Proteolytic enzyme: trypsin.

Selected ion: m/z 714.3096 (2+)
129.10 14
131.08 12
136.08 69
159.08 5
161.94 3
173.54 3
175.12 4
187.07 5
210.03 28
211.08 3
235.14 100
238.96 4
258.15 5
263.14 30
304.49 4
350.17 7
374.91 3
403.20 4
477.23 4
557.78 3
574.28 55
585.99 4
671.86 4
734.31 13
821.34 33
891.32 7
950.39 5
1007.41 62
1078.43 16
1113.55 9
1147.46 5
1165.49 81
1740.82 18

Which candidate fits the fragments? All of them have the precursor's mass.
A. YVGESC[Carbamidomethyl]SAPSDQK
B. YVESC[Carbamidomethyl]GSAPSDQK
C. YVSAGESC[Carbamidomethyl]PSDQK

Best fit: C
Compare the matched b and y ions: 4 for A, 4 for B and 10 for C.

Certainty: firm, 99%
Fragment matches:
| m/z | ion |
|---|---|
| 129.10 | y1-H2O |
| 131.08 | internal SA-CO |
| 136.08 | imm(Y) |
| 159.08 | internal SA |
| 187.07 | internal GE |
| 235.14 | a2 |
| 258.15 | y2-NH3 |
| 263.14 | b2 |
| 350.17 | b3 |
| 403.20 | b4-H2O |
| 477.23 | y4 |
| 574.28 | y5 |
| 734.31 | y6 |
| 821.34 | y7 |
| 950.39 | y8 |
| 1007.41 | y9 |
| 1078.43 | y10 |
| 1147.46 | y11-H2O |
| 1165.49 | y11 |